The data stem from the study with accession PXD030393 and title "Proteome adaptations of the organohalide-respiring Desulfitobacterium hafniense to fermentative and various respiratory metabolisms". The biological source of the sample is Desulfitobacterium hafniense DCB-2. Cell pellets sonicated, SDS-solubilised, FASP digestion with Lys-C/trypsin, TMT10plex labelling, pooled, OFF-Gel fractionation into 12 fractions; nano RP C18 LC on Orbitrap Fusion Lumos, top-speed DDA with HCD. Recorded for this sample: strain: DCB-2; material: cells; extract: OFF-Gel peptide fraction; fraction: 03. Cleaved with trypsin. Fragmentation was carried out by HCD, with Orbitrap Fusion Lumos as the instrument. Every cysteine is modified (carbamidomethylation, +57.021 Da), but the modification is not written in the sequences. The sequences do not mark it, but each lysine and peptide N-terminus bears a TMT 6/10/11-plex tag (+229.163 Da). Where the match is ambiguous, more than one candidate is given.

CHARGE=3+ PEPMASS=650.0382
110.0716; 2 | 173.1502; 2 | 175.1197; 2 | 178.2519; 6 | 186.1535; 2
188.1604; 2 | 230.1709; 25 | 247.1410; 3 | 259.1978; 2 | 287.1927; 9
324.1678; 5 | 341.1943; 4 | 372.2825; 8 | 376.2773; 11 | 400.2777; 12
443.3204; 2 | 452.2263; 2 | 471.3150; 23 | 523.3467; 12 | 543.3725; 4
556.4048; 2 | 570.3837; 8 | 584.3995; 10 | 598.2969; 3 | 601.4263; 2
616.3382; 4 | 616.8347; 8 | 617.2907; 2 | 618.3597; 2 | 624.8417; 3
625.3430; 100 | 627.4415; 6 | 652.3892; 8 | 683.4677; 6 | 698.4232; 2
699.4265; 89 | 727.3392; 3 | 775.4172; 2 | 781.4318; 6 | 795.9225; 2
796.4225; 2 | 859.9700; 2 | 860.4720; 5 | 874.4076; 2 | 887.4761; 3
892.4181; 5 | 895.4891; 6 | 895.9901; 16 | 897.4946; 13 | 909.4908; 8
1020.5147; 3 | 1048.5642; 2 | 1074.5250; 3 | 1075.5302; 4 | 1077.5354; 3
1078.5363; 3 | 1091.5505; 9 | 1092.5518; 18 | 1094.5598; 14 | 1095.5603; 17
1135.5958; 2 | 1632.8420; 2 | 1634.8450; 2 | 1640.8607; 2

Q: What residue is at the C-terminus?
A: That is lysine (K).

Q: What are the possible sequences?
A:
* GIALDPSRQEEFK	high

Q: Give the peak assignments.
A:
230.1709: cleaved tag
259.1978: a1
287.1927: b1
341.1943: int PSR
372.2825: a2
376.2773: y1
400.2777: b2
443.3204: a3
471.3150: b3
523.3467: y2
556.4048: a4
584.3995: b4
598.2969: int PSRQE
616.3382: y8-H2O 2+
616.8347: y8-NH3 2+
625.3430: y8 2+
652.3892: y3
699.4265: b5
727.3392: int PSRQEE
781.4318: y4
909.4908: y5
1048.5642: y6-NH3
1135.5958: y7-NH3

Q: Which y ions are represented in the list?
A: y1, y2, y3, y4, y5 and y8.

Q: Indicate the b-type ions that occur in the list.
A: b1, b2, b3, b4 and b5.